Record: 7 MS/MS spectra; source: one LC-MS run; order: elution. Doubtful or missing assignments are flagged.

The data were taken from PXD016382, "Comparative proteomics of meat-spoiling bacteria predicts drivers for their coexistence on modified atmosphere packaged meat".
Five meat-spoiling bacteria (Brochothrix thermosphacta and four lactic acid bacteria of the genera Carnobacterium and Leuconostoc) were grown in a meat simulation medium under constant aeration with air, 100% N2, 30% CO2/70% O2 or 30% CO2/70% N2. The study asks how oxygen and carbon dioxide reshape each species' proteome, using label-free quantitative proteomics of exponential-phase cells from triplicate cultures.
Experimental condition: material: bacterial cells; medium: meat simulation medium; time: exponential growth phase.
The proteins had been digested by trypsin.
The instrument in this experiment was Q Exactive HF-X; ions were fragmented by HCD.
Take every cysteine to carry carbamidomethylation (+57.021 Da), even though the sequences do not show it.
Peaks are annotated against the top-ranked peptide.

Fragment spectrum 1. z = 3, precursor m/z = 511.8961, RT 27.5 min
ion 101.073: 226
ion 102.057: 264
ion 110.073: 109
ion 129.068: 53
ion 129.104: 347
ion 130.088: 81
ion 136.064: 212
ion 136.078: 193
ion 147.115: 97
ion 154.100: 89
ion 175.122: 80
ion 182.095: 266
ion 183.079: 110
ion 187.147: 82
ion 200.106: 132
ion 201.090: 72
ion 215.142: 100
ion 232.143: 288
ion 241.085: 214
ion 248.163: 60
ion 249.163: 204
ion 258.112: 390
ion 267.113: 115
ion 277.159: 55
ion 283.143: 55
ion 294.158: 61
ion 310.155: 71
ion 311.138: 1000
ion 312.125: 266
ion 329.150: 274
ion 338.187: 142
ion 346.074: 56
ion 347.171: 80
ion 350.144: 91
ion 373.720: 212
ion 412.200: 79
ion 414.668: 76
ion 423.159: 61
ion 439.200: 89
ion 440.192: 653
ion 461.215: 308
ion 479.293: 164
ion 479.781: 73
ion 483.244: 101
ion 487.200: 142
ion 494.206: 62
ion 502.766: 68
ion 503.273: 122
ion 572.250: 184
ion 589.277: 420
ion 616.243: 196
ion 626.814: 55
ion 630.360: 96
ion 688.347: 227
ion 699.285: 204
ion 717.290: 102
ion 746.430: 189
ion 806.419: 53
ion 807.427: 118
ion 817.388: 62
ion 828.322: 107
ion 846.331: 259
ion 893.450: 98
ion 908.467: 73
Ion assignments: {"175.122": "y1", "232.143": "y2", "347.171": "y3", "461.215": "y4", "589.277": "y5", "688.347": "y6", "817.388": "y7", "267.113": "b2", "487.200": "b4", "616.243": "b5", "717.290": "b6", "846.331": "b7", "572.250": "y5-NH3", "699.285": "b6-H2O", "350.144": "b6-H2O(2+)", "828.322": "b7-H2O", "414.668": "b7-H2O(2+)", "101.073": "imm Q", "102.057": "imm E", "110.073": "imm H", "136.078": "imm Y"}
Proposed peptide: HEGYETEVQNN[Deamidated]GR
Assignment confidence: secure, 98%
Not ruled out: none

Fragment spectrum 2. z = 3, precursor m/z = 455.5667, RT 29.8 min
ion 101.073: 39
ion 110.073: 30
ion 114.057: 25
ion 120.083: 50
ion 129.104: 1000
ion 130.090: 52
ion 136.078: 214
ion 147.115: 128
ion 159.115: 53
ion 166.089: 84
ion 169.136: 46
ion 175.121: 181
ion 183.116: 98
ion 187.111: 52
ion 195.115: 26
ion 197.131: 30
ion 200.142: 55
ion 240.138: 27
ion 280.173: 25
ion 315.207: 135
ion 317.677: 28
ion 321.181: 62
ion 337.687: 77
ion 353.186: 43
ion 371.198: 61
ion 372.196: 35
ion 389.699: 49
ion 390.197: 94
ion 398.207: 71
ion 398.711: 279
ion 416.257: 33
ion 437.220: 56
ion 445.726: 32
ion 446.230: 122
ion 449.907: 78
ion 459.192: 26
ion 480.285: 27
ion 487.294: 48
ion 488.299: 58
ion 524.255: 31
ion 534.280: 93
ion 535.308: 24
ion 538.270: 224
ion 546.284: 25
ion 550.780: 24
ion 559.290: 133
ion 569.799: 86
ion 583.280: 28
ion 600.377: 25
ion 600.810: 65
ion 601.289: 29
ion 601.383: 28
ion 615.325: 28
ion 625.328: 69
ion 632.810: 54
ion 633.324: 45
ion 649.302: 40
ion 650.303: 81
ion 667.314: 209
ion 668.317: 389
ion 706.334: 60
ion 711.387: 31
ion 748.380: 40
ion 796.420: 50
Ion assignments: {"175.121": "y1", "280.173": "y4(2+)", "337.687": "y5(2+)", "445.726": "y7(2+)", "559.290": "y9(2+)", "632.810": "y10(2+)", "550.780": "y9-NH3(2+)", "600.810": "y10-CH4SO(2+)", "183.116": "b2-CH4SO", "446.230": "y7(2+) isotope"}
Proposed peptide: VM[Oxidation]NLTDDRVER with an M+1 precursor
Assignment confidence: probable, 85%
Not ruled out: another sequence or form (outside chance, 15%)

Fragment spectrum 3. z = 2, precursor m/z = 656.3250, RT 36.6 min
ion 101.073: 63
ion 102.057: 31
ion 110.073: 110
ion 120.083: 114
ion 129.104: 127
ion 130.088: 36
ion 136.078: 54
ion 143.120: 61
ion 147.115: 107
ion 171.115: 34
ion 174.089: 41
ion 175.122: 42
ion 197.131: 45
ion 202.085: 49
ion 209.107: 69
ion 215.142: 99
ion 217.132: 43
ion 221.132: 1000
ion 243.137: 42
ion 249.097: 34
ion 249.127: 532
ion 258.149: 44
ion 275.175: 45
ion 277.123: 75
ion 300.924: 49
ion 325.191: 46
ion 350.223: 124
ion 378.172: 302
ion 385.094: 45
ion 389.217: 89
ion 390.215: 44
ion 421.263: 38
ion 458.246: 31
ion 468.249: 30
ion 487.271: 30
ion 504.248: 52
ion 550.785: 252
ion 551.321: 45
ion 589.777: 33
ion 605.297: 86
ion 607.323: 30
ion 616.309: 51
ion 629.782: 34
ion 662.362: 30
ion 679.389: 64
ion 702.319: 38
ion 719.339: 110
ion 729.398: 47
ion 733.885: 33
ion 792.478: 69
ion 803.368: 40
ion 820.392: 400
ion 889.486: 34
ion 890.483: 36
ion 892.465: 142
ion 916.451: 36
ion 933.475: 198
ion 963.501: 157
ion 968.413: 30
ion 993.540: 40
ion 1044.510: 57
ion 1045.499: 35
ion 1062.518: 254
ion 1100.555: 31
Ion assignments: {"147.115": "y1", "275.175": "y2", "389.217": "y3", "504.248": "y4", "605.297": "y5", "719.339": "y6", "820.392": "y7", "933.475": "y8", "1062.518": "y9", "249.127": "b2", "378.172": "b3", "129.104": "y1-H2O", "130.088": "y1-NH3", "258.149": "y2-NH3", "702.319": "y6-NH3", "803.368": "y7-NH3", "916.451": "y8-NH3", "1044.510": "y9-H2O", "1045.499": "y9-NH3", "221.132": "a2", "197.131": "int IT-H2O", "215.142": "int IT", "243.137": "int EI", "277.123": "int FE", "101.073": "imm Q", "102.057": "imm E", "120.083": "imm F"}
Proposed peptide: TFEITNTDNQK with an M+1 precursor
Assignment confidence: secure, 99%
Not ruled out: none

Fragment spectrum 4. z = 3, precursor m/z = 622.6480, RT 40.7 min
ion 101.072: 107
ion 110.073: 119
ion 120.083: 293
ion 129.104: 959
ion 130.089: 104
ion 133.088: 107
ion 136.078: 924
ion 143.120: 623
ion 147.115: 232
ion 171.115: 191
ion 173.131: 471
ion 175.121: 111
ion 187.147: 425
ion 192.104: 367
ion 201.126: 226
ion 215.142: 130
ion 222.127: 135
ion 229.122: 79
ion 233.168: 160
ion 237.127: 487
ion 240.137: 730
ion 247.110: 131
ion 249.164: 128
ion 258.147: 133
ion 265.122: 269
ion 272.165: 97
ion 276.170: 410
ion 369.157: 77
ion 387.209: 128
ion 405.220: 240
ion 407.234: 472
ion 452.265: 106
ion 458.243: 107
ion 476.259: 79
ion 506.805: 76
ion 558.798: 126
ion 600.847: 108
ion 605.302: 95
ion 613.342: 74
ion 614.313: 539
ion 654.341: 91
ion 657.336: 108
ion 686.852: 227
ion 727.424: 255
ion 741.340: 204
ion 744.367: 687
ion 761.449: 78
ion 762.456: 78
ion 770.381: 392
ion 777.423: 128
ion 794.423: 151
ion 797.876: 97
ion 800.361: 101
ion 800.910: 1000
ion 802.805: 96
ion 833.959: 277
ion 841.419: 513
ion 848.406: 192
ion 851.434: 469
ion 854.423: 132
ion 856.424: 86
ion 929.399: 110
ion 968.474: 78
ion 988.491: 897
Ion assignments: {"175.121": "y1", "686.852": "y12(2+)", "744.367": "y13(2+)", "800.910": "y14(2+)", "851.434": "y15(2+)", "265.122": "b2", "247.110": "b2-H2O", "237.127": "a2", "136.078": "imm Y"}
Proposed peptide: YTIDEIREGSENSPVR with an M+1 precursor
Assignment confidence: probable, 85%
Not ruled out: another sequence or form (outside chance, 15%)

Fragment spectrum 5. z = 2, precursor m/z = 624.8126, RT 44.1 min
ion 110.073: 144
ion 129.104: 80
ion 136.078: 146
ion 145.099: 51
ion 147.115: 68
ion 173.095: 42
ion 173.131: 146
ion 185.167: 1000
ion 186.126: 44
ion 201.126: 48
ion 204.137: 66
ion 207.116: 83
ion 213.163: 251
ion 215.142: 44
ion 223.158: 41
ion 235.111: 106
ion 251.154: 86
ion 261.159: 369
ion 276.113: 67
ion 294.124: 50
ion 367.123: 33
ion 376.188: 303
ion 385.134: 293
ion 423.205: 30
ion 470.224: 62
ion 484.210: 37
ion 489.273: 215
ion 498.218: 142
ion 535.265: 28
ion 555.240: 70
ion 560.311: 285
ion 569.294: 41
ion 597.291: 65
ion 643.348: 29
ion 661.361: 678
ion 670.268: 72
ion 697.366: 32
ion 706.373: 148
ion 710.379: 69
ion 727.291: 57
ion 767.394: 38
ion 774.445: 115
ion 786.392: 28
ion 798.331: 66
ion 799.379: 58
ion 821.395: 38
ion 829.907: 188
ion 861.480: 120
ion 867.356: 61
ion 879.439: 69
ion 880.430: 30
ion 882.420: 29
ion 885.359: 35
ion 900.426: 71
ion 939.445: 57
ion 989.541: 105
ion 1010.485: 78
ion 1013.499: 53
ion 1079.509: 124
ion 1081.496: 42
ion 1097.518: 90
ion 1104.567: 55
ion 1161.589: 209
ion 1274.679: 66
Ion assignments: {"147.115": "y1", "535.265": "y4", "799.379": "y6", "900.426": "y7", "1013.499": "y8", "235.111": "b2", "129.104": "y1-H2O", "882.420": "y7-H2O", "207.116": "a2", "136.078": "imm Y"}
Proposed peptide: YALTTYCDLK with an M+1 precursor
Assignment confidence: probable, 85%
Not ruled out: another sequence or form (outside chance, 15%)

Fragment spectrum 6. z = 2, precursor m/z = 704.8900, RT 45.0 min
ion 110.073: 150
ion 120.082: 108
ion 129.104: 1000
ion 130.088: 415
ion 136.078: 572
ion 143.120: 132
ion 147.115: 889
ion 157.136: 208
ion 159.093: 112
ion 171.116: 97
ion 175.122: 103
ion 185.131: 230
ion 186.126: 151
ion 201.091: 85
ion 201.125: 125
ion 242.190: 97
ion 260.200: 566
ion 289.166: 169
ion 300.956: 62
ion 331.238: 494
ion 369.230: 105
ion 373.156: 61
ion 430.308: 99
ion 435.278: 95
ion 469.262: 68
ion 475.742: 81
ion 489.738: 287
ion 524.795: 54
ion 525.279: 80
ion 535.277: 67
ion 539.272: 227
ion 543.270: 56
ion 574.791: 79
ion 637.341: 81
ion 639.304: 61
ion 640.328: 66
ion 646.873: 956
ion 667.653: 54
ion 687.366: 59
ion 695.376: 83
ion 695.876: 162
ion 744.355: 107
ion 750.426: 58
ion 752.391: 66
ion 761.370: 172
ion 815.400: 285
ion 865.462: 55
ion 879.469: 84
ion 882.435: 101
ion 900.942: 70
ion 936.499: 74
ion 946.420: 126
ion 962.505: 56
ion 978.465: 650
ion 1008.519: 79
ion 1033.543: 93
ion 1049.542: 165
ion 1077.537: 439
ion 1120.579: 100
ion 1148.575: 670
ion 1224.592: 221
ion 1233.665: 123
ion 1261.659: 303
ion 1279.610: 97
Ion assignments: {"147.115": "y1", "260.200": "y2", "331.238": "y3", "430.308": "y4", "646.873": "y11(2+)", "744.355": "b6", "815.400": "b7", "978.465": "b8", "489.738": "b8(2+)", "1077.537": "b9", "539.272": "b9(2+)", "1148.575": "b10", "574.791": "b10(2+)", "1261.659": "b11", "129.104": "y1-H2O", "130.088": "y1-NH3", "242.190": "y2-H2O", "201.125": "a2", "1049.542": "a9", "1120.579": "a10", "1233.665": "a11", "695.376": "prec-H2O(2+)", "695.876": "prec-NH3(2+)", "143.120": "int VA-CO", "157.136": "int AL-CO", "171.116": "int VA", "185.131": "int AL", "201.091": "int EA", "136.078": "imm Y"}
Proposed peptide: DLRETEAYVALK with an M+1 precursor
Assignment confidence: secure, 99%
Not ruled out: none

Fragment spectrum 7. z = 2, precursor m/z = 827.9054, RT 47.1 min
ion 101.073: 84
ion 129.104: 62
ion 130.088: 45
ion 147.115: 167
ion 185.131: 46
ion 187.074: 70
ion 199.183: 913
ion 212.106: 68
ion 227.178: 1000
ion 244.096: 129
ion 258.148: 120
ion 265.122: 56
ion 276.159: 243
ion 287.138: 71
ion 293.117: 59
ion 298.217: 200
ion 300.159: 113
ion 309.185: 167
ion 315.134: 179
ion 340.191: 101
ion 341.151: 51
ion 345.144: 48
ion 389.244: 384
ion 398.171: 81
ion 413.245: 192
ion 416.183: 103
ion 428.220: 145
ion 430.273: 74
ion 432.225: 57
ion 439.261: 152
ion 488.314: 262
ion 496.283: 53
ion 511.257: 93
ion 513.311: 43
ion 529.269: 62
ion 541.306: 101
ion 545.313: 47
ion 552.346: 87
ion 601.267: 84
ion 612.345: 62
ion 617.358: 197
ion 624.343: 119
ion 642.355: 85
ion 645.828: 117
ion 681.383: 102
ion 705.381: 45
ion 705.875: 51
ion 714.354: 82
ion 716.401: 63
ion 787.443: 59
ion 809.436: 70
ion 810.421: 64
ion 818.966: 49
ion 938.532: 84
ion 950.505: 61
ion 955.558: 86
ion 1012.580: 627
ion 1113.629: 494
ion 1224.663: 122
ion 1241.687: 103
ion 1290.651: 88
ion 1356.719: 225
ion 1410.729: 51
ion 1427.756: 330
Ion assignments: {"432.225": "y4", "545.313": "y5", "787.443": "y7", "950.505": "y8", "1290.651": "y11", "645.828": "y11(2+)", "293.117": "b2", "287.138": "y2-NH3", "265.122": "a2"}
Proposed peptide: EYAPNEYEIIAGER with an M+1 precursor
Assignment confidence: favoured, 80%
Not ruled out: another sequence or form (outside chance, 20%)